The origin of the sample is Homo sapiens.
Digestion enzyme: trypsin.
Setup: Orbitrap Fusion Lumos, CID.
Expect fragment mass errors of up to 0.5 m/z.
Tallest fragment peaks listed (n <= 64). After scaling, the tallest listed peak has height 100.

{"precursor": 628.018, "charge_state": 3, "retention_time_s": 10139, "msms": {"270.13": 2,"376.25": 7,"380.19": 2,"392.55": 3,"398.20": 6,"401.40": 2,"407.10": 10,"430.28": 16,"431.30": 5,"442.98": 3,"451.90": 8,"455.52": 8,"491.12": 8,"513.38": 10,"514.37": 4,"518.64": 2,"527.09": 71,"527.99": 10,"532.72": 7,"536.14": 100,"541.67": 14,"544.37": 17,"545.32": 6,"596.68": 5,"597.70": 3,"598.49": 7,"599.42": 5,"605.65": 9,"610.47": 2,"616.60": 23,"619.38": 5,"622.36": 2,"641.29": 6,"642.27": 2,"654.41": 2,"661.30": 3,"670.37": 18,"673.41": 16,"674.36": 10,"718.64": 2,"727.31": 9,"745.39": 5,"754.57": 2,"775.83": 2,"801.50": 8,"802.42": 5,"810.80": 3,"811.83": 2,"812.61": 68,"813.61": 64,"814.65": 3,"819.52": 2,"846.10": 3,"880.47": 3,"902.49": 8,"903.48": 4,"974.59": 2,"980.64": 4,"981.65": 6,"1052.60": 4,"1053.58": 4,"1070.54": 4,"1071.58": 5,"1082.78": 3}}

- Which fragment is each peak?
  m/z 407.10: b5²⁺
m/z 430.28: y4
m/z 431.30: y4+i
m/z 451.90: y8²⁺
m/z 455.52: b6²⁺
m/z 513.38: b3
m/z 514.37: b3+i
m/z 527.09: y10-H2O²⁺
m/z 536.14: y10²⁺
m/z 541.67: b8²⁺
m/z 544.37: y5
m/z 545.32: y5+i
m/z 598.49: a4
m/z 605.65: b9²⁺
m/z 670.37: b10²⁺
m/z 673.41: y6
m/z 727.31: b11²⁺
m/z 801.50: y7
m/z 802.42: y7+i
m/z 812.61: b5
m/z 902.49: y8
m/z 903.48: y8+i
m/z 980.64: b7
m/z 1052.60: y10-H2O
m/z 1070.54: y10

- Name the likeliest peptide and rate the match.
  (tmt)-LLGLWPATQENPSAR
Confidence: near certain, 99%
Competing matches: none found

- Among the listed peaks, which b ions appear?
  b3, b5, b6, b7, b8, b9, b10 and b11.